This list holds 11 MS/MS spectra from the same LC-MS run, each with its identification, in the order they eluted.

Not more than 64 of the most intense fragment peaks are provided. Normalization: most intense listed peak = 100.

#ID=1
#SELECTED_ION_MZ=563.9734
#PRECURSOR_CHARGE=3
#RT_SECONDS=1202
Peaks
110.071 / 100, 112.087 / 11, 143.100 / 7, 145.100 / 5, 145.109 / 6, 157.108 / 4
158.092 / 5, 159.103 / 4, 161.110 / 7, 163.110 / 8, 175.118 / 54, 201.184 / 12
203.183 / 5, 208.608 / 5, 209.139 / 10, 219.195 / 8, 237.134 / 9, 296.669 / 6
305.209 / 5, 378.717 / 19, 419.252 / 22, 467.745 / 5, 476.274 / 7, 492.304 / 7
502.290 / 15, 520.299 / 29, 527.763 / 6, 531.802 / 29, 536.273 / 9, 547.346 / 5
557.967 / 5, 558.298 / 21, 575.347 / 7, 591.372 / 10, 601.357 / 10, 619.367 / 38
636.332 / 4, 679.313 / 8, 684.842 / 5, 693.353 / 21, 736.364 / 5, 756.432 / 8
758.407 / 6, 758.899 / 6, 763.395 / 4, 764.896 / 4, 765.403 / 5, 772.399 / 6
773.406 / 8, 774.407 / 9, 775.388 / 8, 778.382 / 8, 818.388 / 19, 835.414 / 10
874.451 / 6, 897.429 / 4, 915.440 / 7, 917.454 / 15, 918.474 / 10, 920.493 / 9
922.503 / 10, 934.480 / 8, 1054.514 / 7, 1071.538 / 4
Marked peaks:
- immonium H, 110.071
- immonium R-NH3, 112.087
- y1-H2O, 157.108
- y1-NH3, 158.092
- y1, 175.118
- VH-CO internal, 209.139
- VH internal, 237.134
- y4 2+, 296.669
- cleaved tag, 305.209
- b4 2+, 378.717
- b1, 419.252
- y7 2+, 467.745
- b6-H2O 2+, 476.274
- a2, 492.304
- b2-H2O, 502.290
- b2, 520.299
- y8-NH3 2+, 527.763
- y8 2+, 536.273
- precursor-H2O 3+, 557.967
- precursor-NH3 3+, 558.298
- a3, 591.372
- b3-H2O, 601.357
- b3, 619.367
- y10 2+, 636.332
- b4, 756.432
- b10 2+, 758.407
- y6-NH3, 818.388
- y6, 835.414
- y7-NH3, 917.454
- y7, 934.480
- y8-NH3, 1054.514
- y8, 1071.538
Peptide: [+304.2054]-NTVHVNENFRR [firm]
Cleavages seen: 7 of 10

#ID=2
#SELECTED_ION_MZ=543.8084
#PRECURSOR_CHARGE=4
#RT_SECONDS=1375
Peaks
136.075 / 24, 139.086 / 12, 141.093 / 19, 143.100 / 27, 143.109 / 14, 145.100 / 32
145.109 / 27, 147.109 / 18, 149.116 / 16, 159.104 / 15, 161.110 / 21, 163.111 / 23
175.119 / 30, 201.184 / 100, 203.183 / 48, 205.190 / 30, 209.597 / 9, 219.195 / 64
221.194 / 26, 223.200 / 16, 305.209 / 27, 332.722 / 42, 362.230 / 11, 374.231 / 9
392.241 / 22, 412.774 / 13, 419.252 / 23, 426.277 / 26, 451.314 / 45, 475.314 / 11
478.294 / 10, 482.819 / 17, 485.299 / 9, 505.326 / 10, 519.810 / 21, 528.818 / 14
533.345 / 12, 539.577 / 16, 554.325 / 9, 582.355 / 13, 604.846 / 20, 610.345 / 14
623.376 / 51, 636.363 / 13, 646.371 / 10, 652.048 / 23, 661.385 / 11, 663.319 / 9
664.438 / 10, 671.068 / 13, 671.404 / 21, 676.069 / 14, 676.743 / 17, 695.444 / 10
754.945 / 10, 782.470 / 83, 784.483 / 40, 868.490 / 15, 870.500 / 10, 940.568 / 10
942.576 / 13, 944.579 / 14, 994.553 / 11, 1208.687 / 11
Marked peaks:
- immonium Y, 136.075
- cleaved tag, 305.209
- b1, 392.241
- b2 2+, 412.774
- y1, 451.314
- b3 2+, 478.294
- b4-H2O 2+, 519.810
- b4 2+, 528.818
- b5 2+, 610.345
Peptide: [+304.2054]-SK[+304.2054]MTYASTNEK[+304.2054] [good]
Cleavages seen: 6 of 10

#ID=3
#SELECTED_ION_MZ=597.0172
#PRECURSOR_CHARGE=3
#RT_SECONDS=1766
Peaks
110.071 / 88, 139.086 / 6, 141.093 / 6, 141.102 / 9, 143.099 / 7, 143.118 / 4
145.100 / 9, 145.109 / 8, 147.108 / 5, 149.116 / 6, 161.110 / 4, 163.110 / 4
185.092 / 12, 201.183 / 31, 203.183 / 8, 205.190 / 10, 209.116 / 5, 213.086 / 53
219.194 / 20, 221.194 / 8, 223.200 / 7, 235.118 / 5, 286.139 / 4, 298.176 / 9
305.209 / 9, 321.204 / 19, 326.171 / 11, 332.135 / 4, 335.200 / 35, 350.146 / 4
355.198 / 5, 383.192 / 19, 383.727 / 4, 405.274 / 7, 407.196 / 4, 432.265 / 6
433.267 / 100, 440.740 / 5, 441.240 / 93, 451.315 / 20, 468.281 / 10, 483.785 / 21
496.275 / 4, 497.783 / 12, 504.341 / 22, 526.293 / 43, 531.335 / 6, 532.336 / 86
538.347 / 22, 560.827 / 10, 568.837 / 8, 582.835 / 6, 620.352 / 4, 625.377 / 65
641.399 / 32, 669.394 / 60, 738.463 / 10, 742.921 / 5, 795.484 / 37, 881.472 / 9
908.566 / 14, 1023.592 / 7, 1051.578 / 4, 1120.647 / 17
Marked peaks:
- immonium H, 110.071
- PD-CO internal, 185.092
- PD internal, 213.086
- HP internal, 235.118
- DIG internal, 286.139
- cleaved tag, 305.209
- PDI internal, 326.171
- b3 2+, 335.200
- HPD internal, 350.146
- PDIG internal, 383.192
- b4 2+, 383.727
- a1, 405.274
- b1, 433.267
- b5 2+, 441.240
- y1, 451.315
- PDIGI internal, 496.275
- b6 2+, 497.783
- a2, 504.341
- b7 2+, 526.293
- b2, 532.336
- y2, 538.347
- y8 2+, 560.827
- b8 2+, 582.835
- y9-H2O 2+, 620.352
- y3, 625.377
- a3, 641.399
- b3, 669.394
- y4, 738.463
- y5, 795.484
- b5, 881.472
- y6, 908.566
- y7, 1023.592
- b7, 1051.578
- y8, 1120.647
Peptide: [+304.2054]-QVHPDIGISSK[+304.2054] [firm]
Cleavages seen: 10 of 10

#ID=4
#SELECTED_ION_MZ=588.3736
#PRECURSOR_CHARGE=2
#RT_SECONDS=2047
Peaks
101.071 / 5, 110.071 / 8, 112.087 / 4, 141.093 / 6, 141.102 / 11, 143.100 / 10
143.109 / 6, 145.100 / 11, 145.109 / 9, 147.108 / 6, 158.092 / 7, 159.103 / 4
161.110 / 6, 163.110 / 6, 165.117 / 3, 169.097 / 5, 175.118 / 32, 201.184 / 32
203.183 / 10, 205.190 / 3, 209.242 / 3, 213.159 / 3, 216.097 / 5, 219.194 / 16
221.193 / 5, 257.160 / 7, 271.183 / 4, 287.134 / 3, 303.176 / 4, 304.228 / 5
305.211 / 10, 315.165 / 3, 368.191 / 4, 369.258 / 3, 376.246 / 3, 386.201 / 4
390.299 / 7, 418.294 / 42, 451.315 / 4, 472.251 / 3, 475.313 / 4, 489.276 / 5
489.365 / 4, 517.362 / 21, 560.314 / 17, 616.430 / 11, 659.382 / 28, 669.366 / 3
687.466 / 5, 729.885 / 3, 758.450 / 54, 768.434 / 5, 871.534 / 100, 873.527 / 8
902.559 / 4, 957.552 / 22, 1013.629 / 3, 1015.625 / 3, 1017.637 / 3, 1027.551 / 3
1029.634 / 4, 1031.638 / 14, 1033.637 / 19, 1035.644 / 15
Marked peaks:
- immonium Q, 101.071
- immonium R-NH3, 112.087
- y1-NH3, 158.092
- y1, 175.118
- y2-NH3, 257.160
- ASQ internal, 287.134
- cleaved tag, 305.211
- SQV internal, 315.165
- VASQ internal, 386.201
- a1, 390.299
- b1, 418.294
- y4-NH3, 472.251
- y4, 489.276
- a2, 489.365
- b2, 517.362
- y5, 560.314
- b3, 616.430
- y6, 659.382
- b4, 687.466
- y7, 758.450
- b6, 902.559
Peptide: [+304.2054]-LVVASQVR [firm]
Cleavages seen: 6 of 7

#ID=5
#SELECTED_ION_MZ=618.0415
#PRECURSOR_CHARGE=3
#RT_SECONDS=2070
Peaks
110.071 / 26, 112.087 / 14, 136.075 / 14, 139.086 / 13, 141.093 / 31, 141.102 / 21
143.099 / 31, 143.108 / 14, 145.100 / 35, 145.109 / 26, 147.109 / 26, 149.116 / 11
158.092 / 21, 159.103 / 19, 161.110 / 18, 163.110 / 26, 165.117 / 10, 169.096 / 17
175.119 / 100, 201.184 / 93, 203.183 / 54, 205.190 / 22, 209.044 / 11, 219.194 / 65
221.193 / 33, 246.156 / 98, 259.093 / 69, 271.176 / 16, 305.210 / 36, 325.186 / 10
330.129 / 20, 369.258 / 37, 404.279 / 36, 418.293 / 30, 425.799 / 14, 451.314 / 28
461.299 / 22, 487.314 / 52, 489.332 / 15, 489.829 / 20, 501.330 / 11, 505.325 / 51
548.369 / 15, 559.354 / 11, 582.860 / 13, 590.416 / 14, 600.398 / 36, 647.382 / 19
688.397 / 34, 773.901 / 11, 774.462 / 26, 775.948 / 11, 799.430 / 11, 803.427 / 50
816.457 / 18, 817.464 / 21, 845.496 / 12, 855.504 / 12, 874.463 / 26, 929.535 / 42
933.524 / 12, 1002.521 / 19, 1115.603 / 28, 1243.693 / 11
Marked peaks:
- immonium R-NH3, 112.087
- y1-NH3, 158.092
- y1, 175.119
- y5-H2O 2+, 271.176
- cleaved tag, 305.210
- b1 2+, 369.258
- b2 2+, 425.799
- b3 2+, 489.829
- y5, 559.354
- b5 2+, 582.860
- b6 2+, 647.382
- y6, 688.397
- y7, 803.427
- y8, 874.463
- y9, 1002.521
- y10, 1115.603
Peptide: [+304.2054]-K[+304.2054]LQADELATVR [firm]
Cleavages seen: 7 of 10

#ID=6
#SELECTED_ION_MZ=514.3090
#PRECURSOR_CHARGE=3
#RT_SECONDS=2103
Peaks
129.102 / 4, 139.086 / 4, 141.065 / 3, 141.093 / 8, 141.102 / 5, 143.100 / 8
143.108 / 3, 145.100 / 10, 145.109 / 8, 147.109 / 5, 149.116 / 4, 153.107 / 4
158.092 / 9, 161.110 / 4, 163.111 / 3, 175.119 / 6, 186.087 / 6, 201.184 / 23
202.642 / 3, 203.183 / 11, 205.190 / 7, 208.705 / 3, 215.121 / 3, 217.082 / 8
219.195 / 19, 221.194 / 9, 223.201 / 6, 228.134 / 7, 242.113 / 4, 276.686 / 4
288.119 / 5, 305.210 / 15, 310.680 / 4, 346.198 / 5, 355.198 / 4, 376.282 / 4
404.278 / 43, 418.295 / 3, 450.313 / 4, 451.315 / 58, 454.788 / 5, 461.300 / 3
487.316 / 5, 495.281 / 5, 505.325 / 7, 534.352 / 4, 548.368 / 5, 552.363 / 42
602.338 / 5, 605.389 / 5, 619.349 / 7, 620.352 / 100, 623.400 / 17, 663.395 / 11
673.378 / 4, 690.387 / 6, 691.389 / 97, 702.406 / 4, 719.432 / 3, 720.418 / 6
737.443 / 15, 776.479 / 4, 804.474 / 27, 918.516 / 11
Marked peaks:
- NA-CO internal, 158.092
- NA internal, 186.087
- TD internal, 217.082
- LN internal, 228.134
- y2 2+, 276.686
- TDA internal, 288.119
- cleaved tag, 305.210
- y7 3+, 346.198
- a1, 376.282
- b1, 404.278
- y1, 451.315
- b2-H2O, 487.316
- b2, 505.325
- y2-H2O, 534.352
- y2, 552.363
- b3-H2O, 602.338
- y3-H2O, 605.389
- b3, 620.352
- y3, 623.400
- a4, 663.395
- b4-H2O, 673.378
- b4, 691.389
- y4-H2O, 719.432
- y4-NH3, 720.418
- y4, 737.443
- a5, 776.479
- b5, 804.474
- b6, 918.516
Peptide: [+304.2054]-VTDALNATK[+304.2054] [firm]
Cleavages seen: 8 of 8

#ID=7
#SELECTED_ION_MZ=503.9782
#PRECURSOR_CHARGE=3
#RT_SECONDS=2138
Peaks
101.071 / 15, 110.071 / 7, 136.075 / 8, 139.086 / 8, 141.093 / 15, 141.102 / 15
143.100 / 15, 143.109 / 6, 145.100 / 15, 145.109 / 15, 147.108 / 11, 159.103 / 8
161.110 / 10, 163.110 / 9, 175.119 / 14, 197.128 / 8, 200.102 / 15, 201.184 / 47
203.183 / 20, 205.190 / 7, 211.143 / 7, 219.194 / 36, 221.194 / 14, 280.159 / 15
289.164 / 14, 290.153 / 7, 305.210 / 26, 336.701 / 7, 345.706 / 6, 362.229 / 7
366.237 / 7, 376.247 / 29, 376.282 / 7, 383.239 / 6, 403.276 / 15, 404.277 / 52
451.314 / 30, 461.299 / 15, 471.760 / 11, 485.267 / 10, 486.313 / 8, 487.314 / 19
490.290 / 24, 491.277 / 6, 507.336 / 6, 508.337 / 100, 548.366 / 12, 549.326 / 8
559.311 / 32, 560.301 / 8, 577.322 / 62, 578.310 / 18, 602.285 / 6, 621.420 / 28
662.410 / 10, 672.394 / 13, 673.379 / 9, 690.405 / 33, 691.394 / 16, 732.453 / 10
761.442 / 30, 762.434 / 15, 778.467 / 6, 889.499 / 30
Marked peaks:
- immonium Q, 101.071
- AQ internal, 200.102
- cleaved tag, 305.210
- b1, 376.247
- y1, 451.314
- b2, 490.290
- y2, 508.337
- a3, 549.326
- b3-H2O, 559.311
- b3, 577.322
- y3, 621.420
- a4, 662.410
- b4-H2O, 672.394
- b4-NH3, 673.379
- b4, 690.405
- y4-NH3, 732.453
- b5, 761.442
- b6, 889.499
Peptide: [+304.2054]-ANSLAQLGK[+304.2054] [firm]
Cleavages seen: 8 of 8

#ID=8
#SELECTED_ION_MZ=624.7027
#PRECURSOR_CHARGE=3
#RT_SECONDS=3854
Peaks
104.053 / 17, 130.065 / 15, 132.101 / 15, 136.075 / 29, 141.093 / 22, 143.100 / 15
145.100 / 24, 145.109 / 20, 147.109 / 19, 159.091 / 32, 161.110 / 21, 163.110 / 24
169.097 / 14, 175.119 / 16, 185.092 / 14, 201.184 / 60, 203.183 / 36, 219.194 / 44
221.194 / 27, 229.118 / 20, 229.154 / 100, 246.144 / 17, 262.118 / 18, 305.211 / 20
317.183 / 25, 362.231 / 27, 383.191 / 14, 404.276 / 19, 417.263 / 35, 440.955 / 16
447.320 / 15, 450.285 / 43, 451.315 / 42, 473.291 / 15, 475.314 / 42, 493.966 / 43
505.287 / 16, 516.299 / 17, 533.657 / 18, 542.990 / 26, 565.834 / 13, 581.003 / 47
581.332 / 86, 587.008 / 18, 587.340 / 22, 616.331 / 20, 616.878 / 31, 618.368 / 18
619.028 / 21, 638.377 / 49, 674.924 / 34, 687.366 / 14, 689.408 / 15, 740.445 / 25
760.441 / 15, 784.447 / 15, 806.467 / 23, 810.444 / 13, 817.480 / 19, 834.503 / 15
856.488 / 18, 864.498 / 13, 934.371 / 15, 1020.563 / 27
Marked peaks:
- immonium M, 104.053
- y1, 132.101
- y2-NH3, 229.118
- y2, 246.144
- cleaved tag, 305.211
- b3 2+, 317.183
- b1, 362.231
- b3-NH3, 616.331
- b6-NH3 2+, 616.878
- precursor-NH3 3+, 619.028
- b7 2+, 674.924
- b4-NH3, 687.366
- b8 2+, 740.445
- b5, 817.480
Peptide: [+304.2054]-GRDAIK[+304.2054]VMFNL [firm]
Cleavages seen: 7 of 10

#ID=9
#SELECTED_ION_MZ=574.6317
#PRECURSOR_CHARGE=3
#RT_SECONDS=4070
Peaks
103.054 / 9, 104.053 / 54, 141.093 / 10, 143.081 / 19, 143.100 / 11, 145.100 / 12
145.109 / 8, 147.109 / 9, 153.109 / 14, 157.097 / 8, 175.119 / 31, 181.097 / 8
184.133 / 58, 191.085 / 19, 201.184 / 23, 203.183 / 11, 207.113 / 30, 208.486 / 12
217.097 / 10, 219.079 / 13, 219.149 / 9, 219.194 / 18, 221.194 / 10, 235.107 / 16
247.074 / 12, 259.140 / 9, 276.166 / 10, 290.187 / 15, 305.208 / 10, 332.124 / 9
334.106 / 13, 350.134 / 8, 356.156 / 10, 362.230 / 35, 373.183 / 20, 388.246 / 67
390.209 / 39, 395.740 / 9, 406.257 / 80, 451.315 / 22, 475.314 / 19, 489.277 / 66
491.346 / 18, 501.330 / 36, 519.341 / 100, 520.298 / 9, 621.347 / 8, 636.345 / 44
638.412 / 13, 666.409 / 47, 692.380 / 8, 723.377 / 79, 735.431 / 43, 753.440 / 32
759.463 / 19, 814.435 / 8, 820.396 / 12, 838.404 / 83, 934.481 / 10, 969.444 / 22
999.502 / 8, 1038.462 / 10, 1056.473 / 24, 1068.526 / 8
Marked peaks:
- immonium M, 104.053
- y1, 175.119
- SM-CO internal, 191.085
- FS-CO internal, 207.113
- FS-H2O internal, 217.097
- SM internal, 219.079
- FS internal, 235.107
- MD internal, 247.074
- y2-NH3, 259.140
- y2, 276.166
- DSF-H2O internal, 332.124
- SMD internal, 334.106
- DSF internal, 350.134
- y3-NH3, 373.183
- y3, 390.209
- b1, 406.257
- y4, 489.277
- a2, 491.346
- b2-H2O, 501.330
- b2, 519.341
- y5, 636.345
- a3, 638.412
- b3, 666.409
- y6, 723.377
- b4-H2O, 735.431
- b4, 753.440
- y7-H2O, 820.396
- y7, 838.404
- y8, 969.444
- b6, 999.502
- y9-H2O, 1038.462
- y9, 1056.473
- b7-H2O, 1068.526
Peptide: [+304.2054]-TIFSMDSFVNTR [firm]
Cleavages seen: 11 of 11

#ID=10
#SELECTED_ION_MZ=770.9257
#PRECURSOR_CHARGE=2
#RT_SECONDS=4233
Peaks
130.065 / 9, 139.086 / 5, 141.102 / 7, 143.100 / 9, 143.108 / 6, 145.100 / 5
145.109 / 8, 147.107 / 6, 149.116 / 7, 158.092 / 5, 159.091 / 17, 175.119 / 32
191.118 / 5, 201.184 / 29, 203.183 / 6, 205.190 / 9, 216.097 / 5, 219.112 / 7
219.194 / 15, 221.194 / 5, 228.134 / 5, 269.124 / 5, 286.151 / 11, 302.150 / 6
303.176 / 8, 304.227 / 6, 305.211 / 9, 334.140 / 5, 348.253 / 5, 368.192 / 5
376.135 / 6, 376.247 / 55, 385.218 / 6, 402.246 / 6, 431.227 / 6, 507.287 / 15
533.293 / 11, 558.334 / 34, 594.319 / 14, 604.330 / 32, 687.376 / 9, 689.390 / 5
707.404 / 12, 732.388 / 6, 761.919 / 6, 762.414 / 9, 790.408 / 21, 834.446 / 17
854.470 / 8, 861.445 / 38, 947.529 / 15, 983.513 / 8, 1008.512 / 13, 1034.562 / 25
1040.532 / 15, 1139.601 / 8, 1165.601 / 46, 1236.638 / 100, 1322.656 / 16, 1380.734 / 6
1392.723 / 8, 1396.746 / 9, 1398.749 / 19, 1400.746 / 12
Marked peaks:
- y1-NH3, 158.092
- y1, 175.119
- VQ internal, 228.134
- y2-NH3, 286.151
- y2, 303.176
- cleaved tag, 305.211
- FEG internal, 334.140
- a1, 348.253
- b1, 376.247
- y3-NH3, 385.218
- y3, 402.246
- b2, 507.287
- y5, 558.334
- b3, 594.319
- y6, 687.376
- b4-H2O, 689.390
- b4, 707.404
- precursor-H2O 2+, 761.919
- precursor-NH3 2+, 762.414
- y7, 834.446
- b5, 854.470
- y8, 947.529
- b6, 983.513
- y9, 1034.562
- b7, 1040.532
- b8, 1139.601
- y10, 1165.601
Peptide: [+304.2054]-AMSLFEGVVQR [firm]
Cleavages seen: 10 of 10

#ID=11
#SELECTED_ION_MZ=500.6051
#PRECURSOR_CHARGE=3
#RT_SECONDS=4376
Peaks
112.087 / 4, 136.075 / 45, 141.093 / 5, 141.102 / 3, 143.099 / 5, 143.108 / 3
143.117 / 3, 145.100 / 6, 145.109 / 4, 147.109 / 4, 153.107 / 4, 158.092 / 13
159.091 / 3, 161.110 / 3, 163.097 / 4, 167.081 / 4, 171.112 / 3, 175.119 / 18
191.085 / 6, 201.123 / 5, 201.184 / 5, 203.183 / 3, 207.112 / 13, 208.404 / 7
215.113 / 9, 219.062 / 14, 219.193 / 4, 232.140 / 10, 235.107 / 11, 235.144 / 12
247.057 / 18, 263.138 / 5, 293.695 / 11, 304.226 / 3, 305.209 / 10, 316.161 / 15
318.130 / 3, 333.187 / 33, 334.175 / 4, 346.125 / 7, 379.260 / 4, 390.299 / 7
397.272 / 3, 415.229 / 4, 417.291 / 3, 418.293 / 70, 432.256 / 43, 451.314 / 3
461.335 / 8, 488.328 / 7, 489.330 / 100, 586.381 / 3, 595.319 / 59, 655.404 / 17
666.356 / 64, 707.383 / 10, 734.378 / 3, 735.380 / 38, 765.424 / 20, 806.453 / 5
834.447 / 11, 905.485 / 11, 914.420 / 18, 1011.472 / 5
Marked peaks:
- immonium R-NH3, 112.087
- immonium Y, 136.075
- VA-CO internal, 143.117
- y1-NH3, 158.092
- VA internal, 171.112
- y1, 175.119
- VT internal, 201.123
- AY-CO internal, 207.112
- y2-NH3, 215.113
- PC[+45.9877]-CO internal, 219.062
- y2, 232.140
- AY internal, 235.107
- YV-CO internal, 235.144
- PC[+45.9877] internal, 247.057
- YV internal, 263.138
- cleaved tag, 305.209
- y3-NH3, 316.161
- y3, 333.187
- VAY internal, 334.175
- PC[+45.9877]V internal, 346.125
- a1, 390.299
- y4-NH3, 415.229
- b1, 418.293
- y4, 432.256
- a2, 461.335
- b2, 489.330
- b3, 586.381
- y5, 595.319
- y6, 666.356
- a4, 707.383
- b4, 735.380
- y7, 765.424
- a5, 806.453
- b5, 834.447
- b6, 905.485
- y8, 914.420
- y9, 1011.472
Peptide: [+304.2054]-LAPC[+45.9877]VAYVTGR [firm]
Cleavages seen: 10 of 10

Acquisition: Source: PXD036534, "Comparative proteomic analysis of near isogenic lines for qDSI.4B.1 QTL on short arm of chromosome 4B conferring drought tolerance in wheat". The origin of the sample is Triticum aestivum. The sample: strain: near-isogenic line pair qDSI.4B.1-8; material: flag leaf; time: 7 days after anthesis; fraction: 8. Digestion: trypsin. The data come from Q Exactive HF.